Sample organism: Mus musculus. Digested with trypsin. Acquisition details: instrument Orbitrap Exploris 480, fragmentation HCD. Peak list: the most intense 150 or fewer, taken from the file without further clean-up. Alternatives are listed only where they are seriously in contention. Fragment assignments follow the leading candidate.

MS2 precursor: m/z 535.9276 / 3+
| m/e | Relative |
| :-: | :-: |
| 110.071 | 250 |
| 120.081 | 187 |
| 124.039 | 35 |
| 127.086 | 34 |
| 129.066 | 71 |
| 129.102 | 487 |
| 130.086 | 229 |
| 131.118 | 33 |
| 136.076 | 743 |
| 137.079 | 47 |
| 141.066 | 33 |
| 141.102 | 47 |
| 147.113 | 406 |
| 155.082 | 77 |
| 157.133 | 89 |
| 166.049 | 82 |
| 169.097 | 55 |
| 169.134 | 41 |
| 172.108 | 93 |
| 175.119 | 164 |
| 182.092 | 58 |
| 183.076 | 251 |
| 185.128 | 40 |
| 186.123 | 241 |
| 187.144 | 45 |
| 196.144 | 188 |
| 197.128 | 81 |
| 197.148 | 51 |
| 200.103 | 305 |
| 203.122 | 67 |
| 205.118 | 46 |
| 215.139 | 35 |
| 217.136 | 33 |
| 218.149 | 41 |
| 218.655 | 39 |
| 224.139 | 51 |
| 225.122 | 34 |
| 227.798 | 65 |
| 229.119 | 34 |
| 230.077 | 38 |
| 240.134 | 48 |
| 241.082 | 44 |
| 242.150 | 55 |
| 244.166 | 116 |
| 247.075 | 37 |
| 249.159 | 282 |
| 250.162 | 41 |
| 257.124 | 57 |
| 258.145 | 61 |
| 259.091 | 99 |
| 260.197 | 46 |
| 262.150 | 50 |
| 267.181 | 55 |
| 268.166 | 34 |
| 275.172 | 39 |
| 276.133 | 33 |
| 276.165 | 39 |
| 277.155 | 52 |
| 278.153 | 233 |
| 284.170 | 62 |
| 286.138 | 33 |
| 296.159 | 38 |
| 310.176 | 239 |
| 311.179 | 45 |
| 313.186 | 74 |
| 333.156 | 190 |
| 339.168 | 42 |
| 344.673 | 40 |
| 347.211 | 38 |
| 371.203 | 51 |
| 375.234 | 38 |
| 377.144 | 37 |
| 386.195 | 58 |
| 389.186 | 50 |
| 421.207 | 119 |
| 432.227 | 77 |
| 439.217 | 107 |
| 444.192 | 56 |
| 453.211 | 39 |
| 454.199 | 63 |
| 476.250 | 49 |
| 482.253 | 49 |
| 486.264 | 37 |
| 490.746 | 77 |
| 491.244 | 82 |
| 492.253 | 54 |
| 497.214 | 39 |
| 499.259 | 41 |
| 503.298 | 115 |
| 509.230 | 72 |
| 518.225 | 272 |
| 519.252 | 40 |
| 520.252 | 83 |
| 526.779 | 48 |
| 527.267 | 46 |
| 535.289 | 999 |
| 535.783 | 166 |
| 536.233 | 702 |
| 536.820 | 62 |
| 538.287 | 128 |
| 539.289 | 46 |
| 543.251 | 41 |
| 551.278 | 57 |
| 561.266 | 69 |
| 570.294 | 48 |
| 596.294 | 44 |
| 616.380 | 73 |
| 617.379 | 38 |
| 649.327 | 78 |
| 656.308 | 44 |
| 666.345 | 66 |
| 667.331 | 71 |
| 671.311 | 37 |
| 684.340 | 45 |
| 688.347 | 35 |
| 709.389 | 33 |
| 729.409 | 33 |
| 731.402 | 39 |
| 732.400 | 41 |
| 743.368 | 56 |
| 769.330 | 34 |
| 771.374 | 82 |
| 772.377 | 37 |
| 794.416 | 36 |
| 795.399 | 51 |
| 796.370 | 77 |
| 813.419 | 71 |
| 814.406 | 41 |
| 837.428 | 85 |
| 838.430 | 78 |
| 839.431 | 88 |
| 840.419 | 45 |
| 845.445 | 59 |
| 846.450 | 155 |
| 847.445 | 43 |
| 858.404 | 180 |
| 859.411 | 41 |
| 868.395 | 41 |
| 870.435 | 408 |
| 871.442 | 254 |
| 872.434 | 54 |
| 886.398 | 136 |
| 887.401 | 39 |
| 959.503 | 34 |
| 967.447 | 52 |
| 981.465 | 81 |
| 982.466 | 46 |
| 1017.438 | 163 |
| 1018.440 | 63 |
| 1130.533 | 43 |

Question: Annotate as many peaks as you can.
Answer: [(147.11, "y1+"), (284.17, "y2+"), (371.20, "y3+"), (499.26, "y4+"), (570.29, "y5+"), (684.34, "y6+"), (771.37, "y7+"), (386.20, "y7++"), (886.40, "y8+"), (1017.44, "y9+"), (509.23, "y9++"), (1130.53, "y10+"), (277.16, "b2+"), (476.25, "b4+"), (129.10, "y1-H2O+"), (130.09, "y1-NH3+"), (868.40, "y8-H2O+"), (656.31, "y12-H2O++"), (249.16, "a2+"), (313.19, "internal-LQA"), (110.07, "imm H"), (136.08, "imm Y"), (137.08, "imm Y iso1"), (250.16, "a2+ iso1"), (772.38, "y7+ iso1"), (887.40, "y8+ iso1"), (1018.44, "y9+ iso1")]

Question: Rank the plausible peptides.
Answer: YLQAIMDSNAQSHK (confidence 0.99)

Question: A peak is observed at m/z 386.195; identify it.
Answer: Peak m/z 386.195 -> y7++: the last 7 residues (SNAQSHK), charge 2+.

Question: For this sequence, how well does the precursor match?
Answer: Computed m/z 535.9278, giving -0.4 ppm error.

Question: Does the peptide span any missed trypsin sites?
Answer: It has none.

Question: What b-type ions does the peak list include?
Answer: b2 and b4.